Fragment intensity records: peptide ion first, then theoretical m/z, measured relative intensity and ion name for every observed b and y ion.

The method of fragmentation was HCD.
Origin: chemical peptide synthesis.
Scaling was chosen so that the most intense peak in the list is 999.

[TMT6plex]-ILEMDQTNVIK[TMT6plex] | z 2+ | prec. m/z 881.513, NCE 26
> 376.276 -> 999 <y1>
> 831.448 -> 819 <b5>
> 343.254 -> 709 <b1>
> 931.577 -> 609 <y6>
> 585.381 -> 480 <b3>
> 489.360 -> 460 <y2>
> 456.338 -> 390 <b2>
> 1419.771 -> 310 <y10>
> 1386.750 -> 300 <b10>
> 1177.645 -> 240 <y8>
> 1273.666 -> 230 <b9>
> 716.421 -> 210 <b4>
> 803.519 -> 200 <y5>
> 1046.604 -> 200 <y7>
> 1306.687 -> 190 <y9>
> 702.471 -> 180 <y4>
> 959.507 -> 160 <b6>
> 588.428 -> 130 <y3>
> 1060.555 -> 110 <b7>
> 1174.598 -> 110 <b8>
> 710.389 -> 20 <y10++>

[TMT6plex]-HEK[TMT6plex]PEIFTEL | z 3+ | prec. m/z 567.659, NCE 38
> 540.316 -> 999 <b5++>
> 596.858 -> 639 <b6++>
> 427.268 -> 350 <b3++>
> 670.392 -> 330 <b7++>
> 132.102 -> 150 <y1>
> 720.916 -> 100 <b8++>
> 785.438 -> 80 <b9++>
> 496.272 -> 60 <b2>
> 367.229 -> 50 <b1>
> 362.192 -> 20 <y3>
> 475.795 -> 20 <b4++>
> 853.530 -> 20 <b3>
> 261.145 -> 10 <y2>

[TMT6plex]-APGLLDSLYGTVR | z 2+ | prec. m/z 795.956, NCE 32
> 1290.705 -> 999 <y12>
> 301.207 -> 949 <b1>
> 175.119 -> 150 <y1>
> 645.856 -> 150 <y12++>
> 910.463 -> 100 <y8>
> 996.593 -> 100 <b8>
> 1023.547 -> 100 <y9>
> 568.366 -> 90 <b4>
> 883.509 -> 70 <b7>
> 1159.656 -> 60 <b9>
> 1193.652 -> 60 <y11>
> 595.320 -> 50 <y5>
> 681.450 -> 50 <b5>
> 1416.794 -> 50 <b12>
> 432.257 -> 40 <y4>
> 1317.725 -> 40 <b11>
> 455.282 -> 30 <b3>
> 708.404 -> 30 <y6>
> 1136.631 -> 30 <y10>
> 1216.677 -> 30 <b10>
> 274.187 -> 20 <y2>
> 398.260 -> 20 <b2>

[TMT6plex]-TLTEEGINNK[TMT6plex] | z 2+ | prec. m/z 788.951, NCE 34
> 331.218 -> 999 <b1>
> 774.467 -> 769 <y5>
> 604.362 -> 689 <y3>
> 444.302 -> 669 <b2>
> 803.435 -> 569 <b5>
> 376.276 -> 529 <y1>
> 674.392 -> 509 <b4>
> 545.350 -> 470 <b3>
> 490.319 -> 400 <y2>
> 860.456 -> 370 <b6>
> 903.510 -> 320 <y6>
> 1133.600 -> 290 <y8>
> 973.540 -> 240 <b7>
> 1032.552 -> 180 <y7>
> 1246.684 -> 170 <y9>
> 717.446 -> 140 <y4>
> 1087.583 -> 120 <b8>
> 1201.626 -> 90 <b9>

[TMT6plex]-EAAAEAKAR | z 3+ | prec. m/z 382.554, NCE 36
> 430.250 -> 999 <b2>
> 501.287 -> 999 <b3>
> 175.119 -> 729 <y1>
> 445.288 -> 480 <y4>
> 359.213 -> 460 <b1>
> 246.156 -> 450 <y2>
> 572.324 -> 440 <b4>
> 374.251 -> 270 <y3>
> 574.331 -> 230 <y5>
> 645.368 -> 160 <y6>
> 701.367 -> 150 <b5>
> 223.148 -> 40 <y4++>

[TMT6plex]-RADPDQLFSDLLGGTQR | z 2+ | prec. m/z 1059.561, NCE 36
> 572.335 -> 999 <b3>
> 1546.786 -> 490 <y14>
> 744.436 -> 370 <y7>
> 784.415 -> 280 <b5>
> 1334.706 -> 230 <y12>
> 1374.685 -> 140 <b10>
> 175.119 -> 100 <y1>
> 386.271 -> 90 <b1>
> 687.846 -> 90 <b10++>
> 457.308 -> 30 <b2>
> 518.268 -> 30 <y5>
> 1093.564 -> 30 <y10>
> 1206.648 -> 30 <y11>
> 303.178 -> 20 <y2>
> 461.247 -> 20 <y4>
> 631.352 -> 20 <y6>
> 859.463 -> 20 <y8>
> 912.474 -> 20 <b6>
> 946.495 -> 20 <y9>
> 972.505 -> 20 <b16++>
> 1487.769 -> 20 <b11>
> 1732.850 -> 20 <y16>
> 800.930 -> 10 <b12++>
> 829.441 -> 10 <b13++>
> 1025.558 -> 10 <b7>
> 1172.626 -> 10 <b8>
> 1600.853 -> 10 <b12>

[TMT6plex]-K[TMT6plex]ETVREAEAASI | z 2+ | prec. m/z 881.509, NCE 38
> 701.409 -> 999 <b8++>
> 772.446 -> 593 <b10++>
> 736.927 -> 531 <b9++>
> 815.962 -> 437 <b11++>
> 601.369 -> 234 <b6++>
> 1046.548 -> 219 <y10>
> 219.134 -> 187 <y2>
> 716.471 -> 187 <b2>
> 636.887 -> 172 <b7++>
> 1175.590 -> 172 <y11>
> 587.428 -> 125 <b1>
> 916.587 -> 109 <b4>
> 817.518 -> 94 <b3>
> 846.432 -> 94 <y8>
> 945.500 -> 78 <y9>
> 1401.810 -> 62 <b8>

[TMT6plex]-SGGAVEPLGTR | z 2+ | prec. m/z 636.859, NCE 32
> 730.393 -> 999 <b6>
> 543.325 -> 729 <y5>
> 175.119 -> 240 <y1>
> 601.351 -> 220 <b5>
> 956.516 -> 180 <y10>
> 940.530 -> 140 <b8>
> 502.282 -> 130 <b4>
> 1098.599 -> 120 <b10>
> 317.202 -> 110 <b1>
> 997.552 -> 80 <b9>
> 899.495 -> 60 <y9>
> 771.436 -> 50 <y7>
> 333.188 -> 40 <y3>
> 374.224 -> 40 <b2>
> 431.245 -> 40 <b3>
> 827.446 -> 40 <b7>
> 842.473 -> 40 <y8>
> 272.166 -> 30 <y5++>
> 276.167 -> 10 <y2>

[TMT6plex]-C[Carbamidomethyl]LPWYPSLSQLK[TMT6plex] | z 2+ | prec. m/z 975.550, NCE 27
> 503.285 -> 999 <b2>
> 1001.619 -> 779 <y7>
> 949.480 -> 559 <b5>
> 1447.815 -> 440 <y10>
> 390.201 -> 330 <b1>
> 376.276 -> 210 <y1>
> 786.417 -> 200 <b4>
> 780.953 -> 110 <y11++>
> 489.360 -> 100 <y2>
> 704.450 -> 100 <y4>
> 1164.683 -> 90 <y8>
> 724.411 -> 80 <y10++>
> 600.338 -> 60 <b3>
> 1560.899 -> 50 <y11>

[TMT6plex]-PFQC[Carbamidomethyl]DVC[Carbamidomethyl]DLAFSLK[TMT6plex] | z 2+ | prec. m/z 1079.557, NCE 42
> 877.408 -> 999 <b5>
> 376.276 -> 989 <y1>
> 474.291 -> 500 <b2>
> 602.350 -> 470 <b3>
> 576.392 -> 420 <y3>
> 1251.534 -> 410 <b8>
> 489.360 -> 350 <y2>
> 723.460 -> 280 <y4>
> 976.476 -> 170 <b6>
> 794.497 -> 160 <y5>
> 762.381 -> 130 <b4>
> 907.581 -> 120 <y6>
> 1364.618 -> 80 <b9>
> 327.223 -> 70 <b1>
> 1136.507 -> 60 <b7>
> 1435.655 -> 60 <b10>
> 1182.639 -> 50 <y8>
> 1022.608 -> 30 <y7>

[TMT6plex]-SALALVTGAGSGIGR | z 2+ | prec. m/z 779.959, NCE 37
> 572.361 -> 999 <b4>
> 388.239 -> 819 <b2>
> 685.445 -> 819 <b5>
> 501.323 -> 799 <b3>
> 317.202 -> 529 <b1>
> 775.406 -> 490 <y9>
> 1058.595 -> 480 <y12>
> 784.513 -> 440 <b6>
> 874.474 -> 420 <y10>
> 987.558 -> 370 <y11>
> 175.119 -> 280 <y1>
> 674.358 -> 250 <y8>
> 1171.679 -> 250 <y13>
> 1242.716 -> 220 <y14>
> 885.561 -> 150 <b7>
> 546.299 -> 100 <y6>
> 232.140 -> 80 <y2>
> 402.246 -> 80 <y4>
> 942.582 -> 80 <b8>
> 617.337 -> 70 <y7>
> 1013.619 -> 70 <b9>
> 1384.800 -> 70 <b14>
> 489.278 -> 50 <y5>
> 1214.694 -> 50 <b12>
> 1070.641 -> 40 <b10>
> 345.224 -> 30 <y3>
> 1157.673 -> 30 <b11>
> 1327.778 -> 20 <b13>

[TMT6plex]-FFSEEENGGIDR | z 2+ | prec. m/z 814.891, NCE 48
> 175.119 -> 999 <y1>
> 377.239 -> 529 <b1>
> 524.307 -> 230 <b2>
> 740.382 -> 200 <b4>
> 611.339 -> 170 <b3>
> 869.424 -> 90 <b5>
> 290.146 -> 80 <y2>
> 517.273 -> 80 <y5>
> 631.316 -> 70 <y6>
> 460.251 -> 50 <y4>
> 760.358 -> 30 <y7>
> 998.467 -> 30 <b6>
> 403.230 -> 20 <y3>
> 889.401 -> 20 <y8>
> 1105.476 -> 20 <y10>

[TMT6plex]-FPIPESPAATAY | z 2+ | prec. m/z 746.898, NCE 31
> 900.503 -> 999 <b6>
> 587.375 -> 959 <b3>
> 813.471 -> 380 <b5>
> 1068.593 -> 160 <b8>
> 377.239 -> 150 <b1>
> 1139.630 -> 140 <b9>
> 182.081 -> 120 <y1>
> 253.118 -> 70 <y2>
> 593.293 -> 50 <y6>
> 474.291 -> 40 <b2>
> 1240.677 -> 40 <b10>
> 354.166 -> 30 <y3>
> 680.325 -> 20 <y7>
> 906.420 -> 20 <y9>
> 997.556 -> 10 <b7>

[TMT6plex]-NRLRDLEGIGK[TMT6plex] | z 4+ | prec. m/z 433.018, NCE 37
> 433.297 -> 999 <y2>
> 295.514 -> 370 <b5+++>
> 592.341 -> 270 <b8++>
> 395.230 -> 230 <b8+++>
> 376.276 -> 170 <y1>
> 376.223 -> 140 <b7+++>
> 563.830 -> 130 <b7++>
> 442.767 -> 90 <b5++>
> 603.403 -> 70 <y4>
> 546.381 -> 40 <y3>
> 333.208 -> 30 <b6+++>
> 385.253 -> 30 <b4++>
> 188.642 -> 20 <y1++>
> 217.152 -> 20 <y2++>
> 250.661 -> 20 <b2++>
> 257.171 -> 20 <b4+++>
> 499.309 -> 20 <b6++>
> 677.394 -> 20 <b10++>
> 845.529 -> 20 <y6>
> 344.213 -> 10 <b1>
> 432.924 -> 10 <b9+++>
> 451.932 -> 10 <b10+++>
> 500.314 -> 10 <b2>
> 615.374 -> 10 <y9++>
> 648.883 -> 10 <b9++>
> 732.445 -> 10 <y5>